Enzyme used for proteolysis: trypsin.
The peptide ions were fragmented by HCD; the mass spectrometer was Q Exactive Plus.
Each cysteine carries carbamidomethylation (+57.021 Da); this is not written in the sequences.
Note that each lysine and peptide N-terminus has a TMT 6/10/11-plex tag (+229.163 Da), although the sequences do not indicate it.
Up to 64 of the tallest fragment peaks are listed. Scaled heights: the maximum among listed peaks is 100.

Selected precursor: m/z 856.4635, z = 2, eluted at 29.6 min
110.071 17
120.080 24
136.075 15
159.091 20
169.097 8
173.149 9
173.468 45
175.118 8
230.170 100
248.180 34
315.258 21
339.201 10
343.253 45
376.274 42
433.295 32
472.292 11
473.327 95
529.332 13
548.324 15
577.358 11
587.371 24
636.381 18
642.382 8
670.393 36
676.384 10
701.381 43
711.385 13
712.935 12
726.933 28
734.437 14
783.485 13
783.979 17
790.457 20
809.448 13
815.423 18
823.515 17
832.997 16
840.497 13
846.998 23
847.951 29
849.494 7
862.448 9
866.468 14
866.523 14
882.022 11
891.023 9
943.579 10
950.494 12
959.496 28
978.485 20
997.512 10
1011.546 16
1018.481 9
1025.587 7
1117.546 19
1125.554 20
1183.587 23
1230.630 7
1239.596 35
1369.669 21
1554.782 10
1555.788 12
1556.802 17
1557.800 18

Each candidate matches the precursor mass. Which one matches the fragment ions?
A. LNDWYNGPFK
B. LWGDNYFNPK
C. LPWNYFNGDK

B - LWGDNYFNPK. Matched b and y ion counts: 3 for A, 14 for B and 5 for C.

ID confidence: 99%
Assigned peaks: y1 (376.274), y2 (473.327), y3 (587.371), y4 (734.437), y6 (1011.546), y8 (1183.587), y9 (1369.669), b1 (343.253), b2 (529.332), b4 (701.381), b5 (815.423), b6 (978.485), b7 (1125.554), b8 (1239.596), a1 (315.258), a6 (950.494), precursor-NH3^2 (847.951), imm(F) (120.080), imm(Y) (136.075), imm(W) (159.091), whole tag (230.170)